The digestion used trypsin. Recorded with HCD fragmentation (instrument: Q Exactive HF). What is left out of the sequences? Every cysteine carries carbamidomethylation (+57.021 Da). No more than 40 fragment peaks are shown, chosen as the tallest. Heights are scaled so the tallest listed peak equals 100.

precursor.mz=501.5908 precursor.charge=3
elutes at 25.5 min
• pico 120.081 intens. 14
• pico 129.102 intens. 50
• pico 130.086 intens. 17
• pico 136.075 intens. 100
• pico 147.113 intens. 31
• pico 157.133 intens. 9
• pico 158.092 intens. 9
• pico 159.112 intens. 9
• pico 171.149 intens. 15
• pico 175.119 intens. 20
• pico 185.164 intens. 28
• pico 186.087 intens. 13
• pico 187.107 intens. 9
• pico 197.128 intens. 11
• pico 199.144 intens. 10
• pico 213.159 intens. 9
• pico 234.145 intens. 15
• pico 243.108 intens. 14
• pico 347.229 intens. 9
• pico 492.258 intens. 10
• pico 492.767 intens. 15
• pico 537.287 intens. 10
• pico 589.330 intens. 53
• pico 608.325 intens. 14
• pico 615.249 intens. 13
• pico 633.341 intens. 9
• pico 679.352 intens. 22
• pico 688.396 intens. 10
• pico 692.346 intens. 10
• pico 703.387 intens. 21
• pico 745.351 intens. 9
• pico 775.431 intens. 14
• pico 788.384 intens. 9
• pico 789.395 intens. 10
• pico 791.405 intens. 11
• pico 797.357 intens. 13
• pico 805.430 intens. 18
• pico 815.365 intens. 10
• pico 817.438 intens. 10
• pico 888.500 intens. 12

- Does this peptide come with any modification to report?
  No, none.

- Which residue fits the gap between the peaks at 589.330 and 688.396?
  The spacing of 99.066 matches valine (V), whose residue mass is 99.068.

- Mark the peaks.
  147.113 y1+ +K, 234.145 y2+ +S, 347.229 y3+ +L, 589.330 y6+ +GGQ, 688.396 y7+ +V, 775.431 y8+ +S, 615.249 b5+, 815.365 b7+ +LS, 129.102 y1-H2O+, 130.086 y1-NH3+, 797.357 b7-H2O+, 158.092 internal GQ-CO, 159.112 internal SV-CO, 186.087 internal GQ, 187.107 internal SV, 243.108 internal GGQ, 136.075 imm(Y)

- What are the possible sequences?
  YNEHALSVGGQLSK (99%)

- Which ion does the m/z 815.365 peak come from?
  Peak m/z 815.365 -> b7+: the first 7 residues (YNEHALS), charge 1+.

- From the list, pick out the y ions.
  y1, y2, y3, y6, y7 and y8.

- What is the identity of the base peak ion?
  The peak at m/z 136.075 belongs to imm(Y), i.e. the immonium ion of tyrosine.

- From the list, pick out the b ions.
  b5 and b7.